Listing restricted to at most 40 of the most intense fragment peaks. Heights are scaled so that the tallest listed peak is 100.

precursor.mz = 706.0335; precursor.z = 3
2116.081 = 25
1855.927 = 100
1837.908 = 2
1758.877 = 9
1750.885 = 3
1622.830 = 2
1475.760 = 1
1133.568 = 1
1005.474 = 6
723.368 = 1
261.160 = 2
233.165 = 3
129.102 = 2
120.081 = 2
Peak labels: 1005.47 (y8), 1133.57 (y9 +K), 1758.88 (y15), 1855.93 (y16 +P), 261.16 (b2 +FL), 1837.91 (y16-H2O), 233.17 (a2), 2116.08 (precursor), 120.08 (F immonium)
Proposed sequence: FLPPEASQLKPDRQQFQS (0.60); alternatively something unlisted (0.40)
Precursor neutral mass: 2115.079 Da

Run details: The sample analysed here came from Homo sapiens. Recorded for this sample: run type: fraction series; strain: SK-N-MC expressing HLA-A*02:01; material: cells; health: Ewing sarcoma; treatment: untreated; extract: HLA class I peptides (bb7.2 immunoprecipitation); fraction: 9. The samples were not digested with a protease. Analysis was carried out on Orbitrap Fusion.